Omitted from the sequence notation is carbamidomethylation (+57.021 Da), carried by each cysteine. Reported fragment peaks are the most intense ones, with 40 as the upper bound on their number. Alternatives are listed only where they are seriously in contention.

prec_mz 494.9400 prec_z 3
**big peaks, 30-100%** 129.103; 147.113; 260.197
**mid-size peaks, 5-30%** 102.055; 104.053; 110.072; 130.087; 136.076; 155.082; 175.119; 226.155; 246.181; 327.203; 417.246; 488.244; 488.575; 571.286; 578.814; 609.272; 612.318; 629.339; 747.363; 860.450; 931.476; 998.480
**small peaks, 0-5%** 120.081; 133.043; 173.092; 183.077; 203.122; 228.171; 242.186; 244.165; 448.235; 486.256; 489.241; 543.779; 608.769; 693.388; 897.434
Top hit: PKTPKGPSSVEDIK
Probability: 90%
Modified residues: none; Error: -7.3 ppm; Matched intensity: 61%; Protein match: Nucleophosmin (NPM1, P06748); Residues whose order the peaks leave open: P4-K5, G6-D12
Fragment annotation:
- y1-H2O+, 129.103
- y1+, 147.113
- y2+, 260.197
- b2+, 226.155
- y1-NH3+, 130.087
- y12++, 629.339
- immonium E, 102.055
- b12++, 612.318
- y11++, 578.814
- b3+, 327.203
- y9+, 931.476
- y4-H2O+, 486.256
- y13++, 693.388
- y2-H2O+, 242.186

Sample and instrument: Taxon: Homo sapiens. Sample details: strain: K562; material: nuclear fraction; extract: total protein; method: nanoLC-MS/MS Q Exactive Plus, data-dependent. Fragmentation was carried out by HCD.